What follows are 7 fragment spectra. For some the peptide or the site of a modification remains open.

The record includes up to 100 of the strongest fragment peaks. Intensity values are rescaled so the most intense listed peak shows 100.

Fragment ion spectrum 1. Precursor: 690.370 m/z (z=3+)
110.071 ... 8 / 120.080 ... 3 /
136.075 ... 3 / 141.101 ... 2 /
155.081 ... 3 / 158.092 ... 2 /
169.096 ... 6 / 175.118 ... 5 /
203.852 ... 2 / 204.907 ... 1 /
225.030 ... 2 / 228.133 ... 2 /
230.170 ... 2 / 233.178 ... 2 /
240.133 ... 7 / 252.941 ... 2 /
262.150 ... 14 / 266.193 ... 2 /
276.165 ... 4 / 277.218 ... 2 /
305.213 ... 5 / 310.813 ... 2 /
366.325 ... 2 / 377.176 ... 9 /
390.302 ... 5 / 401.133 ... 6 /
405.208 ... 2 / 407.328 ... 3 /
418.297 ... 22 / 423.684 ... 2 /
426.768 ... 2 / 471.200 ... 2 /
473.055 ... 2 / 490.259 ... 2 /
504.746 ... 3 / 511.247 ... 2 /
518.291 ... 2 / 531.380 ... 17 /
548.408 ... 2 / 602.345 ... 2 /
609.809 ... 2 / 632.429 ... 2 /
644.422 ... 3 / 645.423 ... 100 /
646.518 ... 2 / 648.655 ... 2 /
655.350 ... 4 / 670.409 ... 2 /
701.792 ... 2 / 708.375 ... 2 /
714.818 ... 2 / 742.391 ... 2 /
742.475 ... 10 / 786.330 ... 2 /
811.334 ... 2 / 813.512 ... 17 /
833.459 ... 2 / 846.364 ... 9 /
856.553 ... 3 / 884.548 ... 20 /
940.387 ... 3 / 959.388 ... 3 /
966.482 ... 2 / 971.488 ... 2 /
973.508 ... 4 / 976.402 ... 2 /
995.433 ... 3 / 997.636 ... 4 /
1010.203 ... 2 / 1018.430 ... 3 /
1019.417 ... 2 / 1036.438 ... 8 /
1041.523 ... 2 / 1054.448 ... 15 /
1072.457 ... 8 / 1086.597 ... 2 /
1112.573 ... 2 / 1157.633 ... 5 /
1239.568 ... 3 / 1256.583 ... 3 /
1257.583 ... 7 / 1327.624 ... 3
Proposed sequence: [TMTpro]-ILNPAAIPEGQFIDSR plus an aluminium ion in place of three protons (+23.958 Da), site not determined (0.90)
Fragment matches:
- 175.118: y1+
- 262.150: y2+
- 401.133: y3+
- 846.364: y7+
- 423.684: y7++
- 1072.457: y9+
- 1256.583: y11+
- 1327.624: y12+
- 418.297: b1+
- 531.380: b2+
- 645.423: b3+
- 742.475: b4+
- 813.512: b5+
- 884.548: b6+
- 997.636: b7+
- 158.092: y1-NH3+
- 1054.448: y9-H2O+
- 390.302: a1+
- 856.553: a6+
- 141.101: PA-CO internal
- 169.096: PA internal
- 228.133: LN internal
- 240.133: PAA internal
- 120.080: imm. F
- 305.213: tag ion

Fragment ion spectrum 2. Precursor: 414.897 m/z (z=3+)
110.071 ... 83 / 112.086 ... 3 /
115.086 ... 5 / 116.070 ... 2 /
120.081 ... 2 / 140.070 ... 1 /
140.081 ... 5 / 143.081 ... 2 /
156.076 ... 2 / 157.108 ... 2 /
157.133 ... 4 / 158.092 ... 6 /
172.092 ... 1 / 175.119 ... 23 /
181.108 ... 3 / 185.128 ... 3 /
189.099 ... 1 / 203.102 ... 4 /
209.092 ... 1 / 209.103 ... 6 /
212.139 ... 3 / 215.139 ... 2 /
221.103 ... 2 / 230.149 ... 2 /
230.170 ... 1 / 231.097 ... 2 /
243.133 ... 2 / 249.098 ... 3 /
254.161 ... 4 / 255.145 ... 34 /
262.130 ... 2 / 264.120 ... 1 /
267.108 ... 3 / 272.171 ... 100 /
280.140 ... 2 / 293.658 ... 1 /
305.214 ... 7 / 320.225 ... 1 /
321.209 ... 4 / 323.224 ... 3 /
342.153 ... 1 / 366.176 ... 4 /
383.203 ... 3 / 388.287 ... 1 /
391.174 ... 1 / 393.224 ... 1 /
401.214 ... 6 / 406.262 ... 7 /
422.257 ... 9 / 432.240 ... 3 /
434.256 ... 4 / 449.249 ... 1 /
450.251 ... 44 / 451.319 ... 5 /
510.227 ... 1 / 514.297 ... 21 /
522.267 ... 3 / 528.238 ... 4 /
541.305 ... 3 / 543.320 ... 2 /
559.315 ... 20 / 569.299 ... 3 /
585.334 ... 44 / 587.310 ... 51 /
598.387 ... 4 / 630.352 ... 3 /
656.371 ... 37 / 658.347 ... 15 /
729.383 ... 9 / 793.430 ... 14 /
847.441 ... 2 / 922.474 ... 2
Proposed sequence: no reliable match

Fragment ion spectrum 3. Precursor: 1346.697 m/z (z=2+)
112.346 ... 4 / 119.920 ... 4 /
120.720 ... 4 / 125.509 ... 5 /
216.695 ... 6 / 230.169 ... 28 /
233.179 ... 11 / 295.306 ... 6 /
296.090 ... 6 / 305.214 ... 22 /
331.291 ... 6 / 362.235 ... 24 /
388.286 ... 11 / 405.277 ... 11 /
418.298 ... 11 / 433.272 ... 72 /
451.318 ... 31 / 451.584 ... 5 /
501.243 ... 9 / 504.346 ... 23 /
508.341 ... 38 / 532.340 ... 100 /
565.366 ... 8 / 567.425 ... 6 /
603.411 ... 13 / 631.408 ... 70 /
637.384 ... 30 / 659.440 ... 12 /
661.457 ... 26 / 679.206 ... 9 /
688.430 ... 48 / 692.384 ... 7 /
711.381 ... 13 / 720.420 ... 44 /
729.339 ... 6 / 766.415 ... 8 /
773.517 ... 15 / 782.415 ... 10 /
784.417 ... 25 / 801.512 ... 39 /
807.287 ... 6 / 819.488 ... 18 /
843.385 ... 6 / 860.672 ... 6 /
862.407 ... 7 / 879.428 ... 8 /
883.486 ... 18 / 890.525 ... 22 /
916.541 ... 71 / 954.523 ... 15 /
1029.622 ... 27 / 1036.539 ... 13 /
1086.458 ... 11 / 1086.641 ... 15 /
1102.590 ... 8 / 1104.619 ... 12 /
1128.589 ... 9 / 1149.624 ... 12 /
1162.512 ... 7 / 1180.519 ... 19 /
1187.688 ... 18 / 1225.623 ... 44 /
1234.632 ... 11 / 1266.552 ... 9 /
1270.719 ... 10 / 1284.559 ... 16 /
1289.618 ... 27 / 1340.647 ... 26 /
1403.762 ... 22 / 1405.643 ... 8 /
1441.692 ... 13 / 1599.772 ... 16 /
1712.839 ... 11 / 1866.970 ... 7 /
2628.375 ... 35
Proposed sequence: [+304.2071]-GAVVGIDLGTTN[+0.9840]SC[+45.9877]VAVM[+15.9949]EGK[+304.2071] (0.90)
Fragment matches:
- 451.318: y1+
- 508.341: y2+
- 637.384: y3+
- 784.417: y4+
- 883.486: y5+
- 954.523: y6+
- 1289.618: y9+
- 362.235: b1+
- 433.272: b2+
- 532.340: b3+
- 631.408: b4+
- 688.430: b5+
- 801.512: b6+
- 916.541: b7+
- 1029.622: b8+
- 1086.641: b9+
- 1187.688: b10+
- 1403.762: b12+
- 720.420: y4-CH4SO+
- 819.488: y5-CH4SO+
- 890.525: y6-CH4SO+
- 1225.623: y9-CH4SO+
- 1340.647: y10-CH4SO+
- 1441.692: y11-CH4SO+
- 1599.772: y13-CH4SO+
- 1712.839: y14-CH4SO+
- 1270.719: b11-H2O+
- 405.277: a2+
- 504.346: a3+
- 603.411: a4+
- 773.517: a6+
- 305.214: tag ion

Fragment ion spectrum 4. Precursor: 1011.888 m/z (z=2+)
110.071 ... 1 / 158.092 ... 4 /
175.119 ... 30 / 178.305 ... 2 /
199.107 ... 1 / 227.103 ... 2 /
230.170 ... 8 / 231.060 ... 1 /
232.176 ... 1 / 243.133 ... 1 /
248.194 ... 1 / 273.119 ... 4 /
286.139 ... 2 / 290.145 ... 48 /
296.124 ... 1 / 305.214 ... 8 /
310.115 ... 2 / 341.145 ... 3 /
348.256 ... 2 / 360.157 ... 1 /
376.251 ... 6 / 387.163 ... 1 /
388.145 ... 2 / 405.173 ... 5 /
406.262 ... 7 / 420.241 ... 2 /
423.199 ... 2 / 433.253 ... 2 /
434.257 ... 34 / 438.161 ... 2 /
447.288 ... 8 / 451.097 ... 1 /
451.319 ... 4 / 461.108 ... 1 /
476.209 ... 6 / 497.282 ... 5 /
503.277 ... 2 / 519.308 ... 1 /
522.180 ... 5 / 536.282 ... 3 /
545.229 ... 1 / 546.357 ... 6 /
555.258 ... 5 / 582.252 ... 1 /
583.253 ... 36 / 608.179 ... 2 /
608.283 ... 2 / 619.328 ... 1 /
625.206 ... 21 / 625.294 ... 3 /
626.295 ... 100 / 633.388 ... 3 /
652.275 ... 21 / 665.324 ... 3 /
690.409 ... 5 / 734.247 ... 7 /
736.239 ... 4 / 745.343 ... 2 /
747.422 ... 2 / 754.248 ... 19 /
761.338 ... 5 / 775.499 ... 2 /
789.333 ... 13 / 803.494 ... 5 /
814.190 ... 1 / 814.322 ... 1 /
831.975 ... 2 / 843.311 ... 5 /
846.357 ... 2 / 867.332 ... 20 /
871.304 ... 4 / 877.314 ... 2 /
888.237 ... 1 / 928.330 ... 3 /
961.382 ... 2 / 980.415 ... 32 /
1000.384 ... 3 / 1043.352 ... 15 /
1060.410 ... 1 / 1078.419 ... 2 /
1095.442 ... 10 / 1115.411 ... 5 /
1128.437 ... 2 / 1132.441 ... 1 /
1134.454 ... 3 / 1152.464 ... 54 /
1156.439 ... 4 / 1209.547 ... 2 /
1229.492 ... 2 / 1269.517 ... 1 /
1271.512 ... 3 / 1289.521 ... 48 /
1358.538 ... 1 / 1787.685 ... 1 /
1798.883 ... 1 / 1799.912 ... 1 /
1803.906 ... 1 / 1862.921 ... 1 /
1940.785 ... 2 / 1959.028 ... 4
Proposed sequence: [+304.2071]-EC[+45.9877]C[+47.9847]HGDLLEC[+45.9877]ADDR (0.40); or another sequence or form (0.60)
Fragment matches:
- 175.119: y1+
- 290.145: y2+
- 405.173: y3+
- 476.209: y4+
- 625.206: y5+
- 754.248: y6+
- 867.332: y7+
- 980.415: y8+
- 1095.442: y9+
- 1152.464: y10+
- 1289.521: y11+
- 434.257: b1+
- 583.253: b2+
- 734.247: b3+
- 871.304: b4+
- 928.330: b5+
- 1043.352: b6+
- 1156.439: b7+
- 1269.517: b8+
- 158.092: y1-NH3+
- 273.119: y2-NH3+
- 387.163: y3-H2O+
- 388.145: y3-NH3+
- 608.179: y5-NH3+
- 736.239: y6-H2O+
- 1078.419: y9-NH3+
- 1134.454: y10-H2O+
- 1271.512: y11-H2O+
- 406.262: a1+
- 555.258: a2+
- 843.311: a4+
- 1128.437: a7+
- 231.060: DD internal
- 243.133: LE internal
- 286.139: GDL internal
- 310.115: HGD internal
- 423.199: HGDL internal
- 451.097: C[+45.9877]ADD internal
- 461.108: C[+47.9847]HGD internal
- 110.071: imm. H
- 305.214: tag ion

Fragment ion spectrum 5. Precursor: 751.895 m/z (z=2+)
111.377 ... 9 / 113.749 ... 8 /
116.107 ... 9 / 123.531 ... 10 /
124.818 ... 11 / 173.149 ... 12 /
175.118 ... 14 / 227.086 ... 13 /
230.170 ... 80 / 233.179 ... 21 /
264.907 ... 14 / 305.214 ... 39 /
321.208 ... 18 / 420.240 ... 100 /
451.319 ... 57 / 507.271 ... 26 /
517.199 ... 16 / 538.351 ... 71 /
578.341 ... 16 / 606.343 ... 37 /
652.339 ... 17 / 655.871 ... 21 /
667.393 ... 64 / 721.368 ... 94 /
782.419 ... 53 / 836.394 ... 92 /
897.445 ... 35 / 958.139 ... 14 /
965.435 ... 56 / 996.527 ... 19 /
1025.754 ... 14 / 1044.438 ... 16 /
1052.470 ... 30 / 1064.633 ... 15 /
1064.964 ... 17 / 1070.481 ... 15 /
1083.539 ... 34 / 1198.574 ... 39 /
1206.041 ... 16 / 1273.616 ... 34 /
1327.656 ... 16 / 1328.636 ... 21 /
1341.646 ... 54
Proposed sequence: [TMTpro]-DSVDDESK[TMTpro] (0.99)
Fragment matches:
- 451.319: y1+
- 538.351: y2+
- 667.393: y3+
- 782.419: y4+
- 897.445: y5+
- 1083.539: y7+
- 420.240: b1+
- 507.271: b2+
- 606.343: b3+
- 721.368: b4+
- 836.394: b5+
- 965.435: b6+
- 1052.470: b7+
- 578.341: a3+
- 305.214: tag ion

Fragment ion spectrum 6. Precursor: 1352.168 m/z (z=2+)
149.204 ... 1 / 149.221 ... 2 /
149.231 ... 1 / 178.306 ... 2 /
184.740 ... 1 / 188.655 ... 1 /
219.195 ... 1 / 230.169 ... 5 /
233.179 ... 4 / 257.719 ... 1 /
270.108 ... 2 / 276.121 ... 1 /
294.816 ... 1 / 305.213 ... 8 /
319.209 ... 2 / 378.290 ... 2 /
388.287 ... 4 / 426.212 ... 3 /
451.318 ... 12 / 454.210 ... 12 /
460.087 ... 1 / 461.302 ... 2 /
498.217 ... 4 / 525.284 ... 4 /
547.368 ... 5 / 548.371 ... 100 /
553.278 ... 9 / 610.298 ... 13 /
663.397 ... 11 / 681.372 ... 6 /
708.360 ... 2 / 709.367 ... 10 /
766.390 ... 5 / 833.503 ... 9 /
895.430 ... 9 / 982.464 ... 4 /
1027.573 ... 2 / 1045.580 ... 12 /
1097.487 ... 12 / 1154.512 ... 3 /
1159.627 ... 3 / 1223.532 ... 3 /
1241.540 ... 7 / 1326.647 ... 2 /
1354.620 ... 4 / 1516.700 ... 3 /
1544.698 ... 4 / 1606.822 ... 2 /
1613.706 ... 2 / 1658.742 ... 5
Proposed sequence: [+304.2071]-C[+45.9877]VGVGESDGSIW[+3.9949]NPDGIDPK[+304.2071] (0.40); or another sequence or form (0.60)
Fragment matches:
- 451.318: y1+
- 548.371: y2+
- 663.397: y3+
- 833.503: y5+
- 1045.580: y7+
- 1159.627: y8+
- 1606.822: y12+
- 454.210: b1+
- 553.278: b2+
- 610.298: b3+
- 709.367: b4+
- 766.390: b5+
- 895.430: b6+
- 982.464: b7+
- 1097.487: b8+
- 1154.512: b9+
- 1241.540: b10+
- 1354.620: b11+
- 1544.698: b12+
- 1658.742: b13+
- 1027.573: y7-H2O+
- 1223.532: b10-H2O+
- 426.212: a1+
- 525.284: a2+
- 681.372: a4+
- 1516.700: a12+
- 270.108: PDG internal
- 498.217: PDGID internal
- 305.213: tag ion

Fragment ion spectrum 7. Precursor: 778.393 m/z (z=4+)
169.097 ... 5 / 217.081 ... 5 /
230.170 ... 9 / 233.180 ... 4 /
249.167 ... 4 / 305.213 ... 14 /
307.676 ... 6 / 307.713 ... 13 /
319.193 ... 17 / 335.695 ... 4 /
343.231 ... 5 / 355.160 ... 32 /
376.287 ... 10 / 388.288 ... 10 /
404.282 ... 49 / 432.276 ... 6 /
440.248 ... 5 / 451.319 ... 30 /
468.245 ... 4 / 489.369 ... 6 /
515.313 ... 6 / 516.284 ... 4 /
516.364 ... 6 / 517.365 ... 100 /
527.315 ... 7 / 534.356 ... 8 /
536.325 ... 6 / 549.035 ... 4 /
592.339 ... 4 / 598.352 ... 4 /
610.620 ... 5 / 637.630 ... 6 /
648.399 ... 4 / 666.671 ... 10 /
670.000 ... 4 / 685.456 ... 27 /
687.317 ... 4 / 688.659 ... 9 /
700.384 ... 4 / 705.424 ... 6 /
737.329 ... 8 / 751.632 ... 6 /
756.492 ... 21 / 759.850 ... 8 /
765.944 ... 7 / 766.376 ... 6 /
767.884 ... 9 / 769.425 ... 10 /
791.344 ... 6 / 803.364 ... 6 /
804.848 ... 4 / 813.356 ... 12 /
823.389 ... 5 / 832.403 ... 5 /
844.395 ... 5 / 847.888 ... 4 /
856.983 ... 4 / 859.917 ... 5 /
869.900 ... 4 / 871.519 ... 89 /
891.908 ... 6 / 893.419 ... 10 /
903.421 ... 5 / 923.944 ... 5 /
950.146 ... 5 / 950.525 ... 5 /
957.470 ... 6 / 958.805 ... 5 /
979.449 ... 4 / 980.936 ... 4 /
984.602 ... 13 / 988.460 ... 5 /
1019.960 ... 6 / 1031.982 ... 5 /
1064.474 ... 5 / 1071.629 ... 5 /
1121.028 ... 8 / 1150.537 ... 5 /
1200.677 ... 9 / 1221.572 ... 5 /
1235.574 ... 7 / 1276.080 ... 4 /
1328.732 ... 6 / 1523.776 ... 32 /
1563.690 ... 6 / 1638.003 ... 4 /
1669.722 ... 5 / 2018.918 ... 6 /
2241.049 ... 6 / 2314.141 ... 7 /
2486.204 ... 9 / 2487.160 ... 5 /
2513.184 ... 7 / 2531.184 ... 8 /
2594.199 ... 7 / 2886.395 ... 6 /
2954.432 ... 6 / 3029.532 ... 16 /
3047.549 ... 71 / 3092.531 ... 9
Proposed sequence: [TMTpro]-VIPAADLSEQISTAGTEASGTGNM[Oxidation]K[TMTpro] with a calcium ion in place of two protons (+37.947 Da); the site is not settled (0.90)
Fragment matches:
- 451.319: y1+
- 598.352: y2+
- 769.425: y4+
- 1669.722: y14+
- 891.908: y15++
- 2594.199: y23+
- 404.282: b1+
- 517.365: b2+
- 685.456: b4+
- 756.492: b5+
- 871.519: b6+
- 984.602: b7+
- 1071.629: b8+
- 1200.677: b9+
- 1328.732: b10+
- 2513.184: b23+
- 534.356: y2-CH4SO+
- 648.399: y3-CH4SO+
- 705.424: y4-CH4SO+
- 950.525: y7-CH4SO+
- 376.287: a1+
- 489.369: a2+
- 355.160: PAAD internal
- 468.245: PAADL internal
- 305.213: tag ion

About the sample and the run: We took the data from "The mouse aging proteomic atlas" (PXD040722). This sample is of Mus musculus origin. Cleavage enzyme: trypsin. The peptides were measured on Orbitrap Fusion Lumos.